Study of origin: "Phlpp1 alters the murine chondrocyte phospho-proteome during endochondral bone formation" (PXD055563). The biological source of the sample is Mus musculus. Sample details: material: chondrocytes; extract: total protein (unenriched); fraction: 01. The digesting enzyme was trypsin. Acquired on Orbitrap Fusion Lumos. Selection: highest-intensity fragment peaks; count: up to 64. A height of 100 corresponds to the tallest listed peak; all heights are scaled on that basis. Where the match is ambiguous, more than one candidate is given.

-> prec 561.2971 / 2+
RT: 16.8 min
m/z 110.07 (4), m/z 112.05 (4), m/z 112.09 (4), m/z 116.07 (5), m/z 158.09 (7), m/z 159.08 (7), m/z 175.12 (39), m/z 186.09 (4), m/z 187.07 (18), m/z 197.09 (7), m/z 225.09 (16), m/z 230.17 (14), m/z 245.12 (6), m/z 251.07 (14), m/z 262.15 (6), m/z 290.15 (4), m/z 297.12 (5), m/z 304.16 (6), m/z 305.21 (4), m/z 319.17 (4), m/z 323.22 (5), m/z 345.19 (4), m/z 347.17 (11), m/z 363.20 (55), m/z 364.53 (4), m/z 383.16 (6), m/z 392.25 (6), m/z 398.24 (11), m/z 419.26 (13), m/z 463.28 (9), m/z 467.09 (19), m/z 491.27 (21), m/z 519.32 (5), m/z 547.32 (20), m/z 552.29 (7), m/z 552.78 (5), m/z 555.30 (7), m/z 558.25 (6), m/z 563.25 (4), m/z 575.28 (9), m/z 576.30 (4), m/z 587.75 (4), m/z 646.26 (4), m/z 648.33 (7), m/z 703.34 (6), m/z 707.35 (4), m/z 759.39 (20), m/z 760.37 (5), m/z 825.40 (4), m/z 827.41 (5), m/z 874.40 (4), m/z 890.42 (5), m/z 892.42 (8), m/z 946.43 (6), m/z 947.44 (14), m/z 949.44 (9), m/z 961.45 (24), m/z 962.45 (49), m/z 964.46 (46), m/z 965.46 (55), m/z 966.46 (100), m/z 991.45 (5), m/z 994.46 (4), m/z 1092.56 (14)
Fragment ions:
175.12 y1 +R
262.15 y2 +S
363.20 y3 +T
575.28 y5 +PD
703.34 y6 +Q
419.26 b1 +[TMTpro]-N
547.32 b2 +Q
759.39 b4 +PD
158.09 y1-NH3
245.12 y2-NH3
345.19 y3-H2O
558.25 y5-NH3
519.32 a2
552.29 precursor-H2O 2+
552.78 precursor-NH3 2+
112.09 Imm-R-NH3
305.21 tag ion
Suggested sequence: [TMTpro]-NQPDTSR [confident, 98%]
PTMs: a TMTpro tag on the N-terminus
Calculated monoisotopic mass: 1120.5797 Da
Intensity explained: 27%
Bonds covered: 5 of 6
Source protein: Pericentriolar material 1 protein (Pcm1, Q9R0L6)
Organism: Mus musculus
Residues the ladder does not order: P3-D4